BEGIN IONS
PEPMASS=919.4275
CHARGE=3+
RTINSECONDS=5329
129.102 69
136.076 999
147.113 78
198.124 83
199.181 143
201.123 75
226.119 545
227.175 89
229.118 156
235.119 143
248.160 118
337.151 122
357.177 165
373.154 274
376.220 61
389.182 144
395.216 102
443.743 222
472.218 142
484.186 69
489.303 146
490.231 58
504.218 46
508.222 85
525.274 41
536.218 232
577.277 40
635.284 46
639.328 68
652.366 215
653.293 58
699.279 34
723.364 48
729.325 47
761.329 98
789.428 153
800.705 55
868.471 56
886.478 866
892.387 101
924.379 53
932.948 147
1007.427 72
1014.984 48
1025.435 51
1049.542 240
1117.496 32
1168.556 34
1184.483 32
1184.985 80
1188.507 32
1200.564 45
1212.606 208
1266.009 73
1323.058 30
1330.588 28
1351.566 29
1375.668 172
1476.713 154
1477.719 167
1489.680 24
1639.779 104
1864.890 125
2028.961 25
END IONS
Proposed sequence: LDQPQM(+15.99)YPQYTYYYPHYLQTK
P(correct): 99%
Modified residues: oxidation on M6 | Precursor error: -0.8 ppm | Share of listed intensity explained: 83% | Bonds covered: 16 of 20 | From protein: RNA-binding motif, single-stranded-interacting protein 3 (RBMS3, Q6XE24) | Organism: Homo sapiens
Fragment matches: 147.113 is y1; 248.160 is y2; 376.220 is y3; 489.303 is y4; 652.366 is y5; 789.428 is y6; 395.216 is y6 2+; 886.478 is y7; 443.743 is y7 2+; 1049.542 is y8; 525.274 is y8 2+; 1212.606 is y9; 1375.668 is y10; 1476.713 is y11; 1639.779 is y12; 1864.890 is y14; 932.948 is y14 2+; 1200.564 is y18 2+; 800.705 is y18 3+; 229.118 is b2; 357.177 is b3; 729.325 is b6; 892.387 is b7; 1117.496 is b9; 129.102 is y1-H2O; 868.471 is y7-H2O; 1168.556 is y18-CH4SO 2+; 201.123 is a2; 198.124 is int. QP-CO; 226.119 is int. QP; 235.119 is int. PH; 373.154 is int. PQM(+15.99); 389.182 is int. YPQ; 490.231 is int. PQYT; 536.218 is int. PQM(+15.99)Y; 639.328 is int. PHYLQ; 653.293 is int. PQYTY; 761.329 is int. PQM(+15.99)YPQ; 136.076 is Imm-Y; 1477.719 is y11 iso1

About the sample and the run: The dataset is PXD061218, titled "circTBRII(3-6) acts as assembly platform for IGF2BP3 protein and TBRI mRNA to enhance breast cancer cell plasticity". Biological source: Homo sapiens. The sample: strain: MDA-MB-231; material: cell lysate; extract: RNA pull-down with biotinylated antisense probe, on-bead tryptic digest. Enzymatic digestion was performed using trypsin. Which instrument and fragmentation? Orbitrap Exploris 480 and HCD.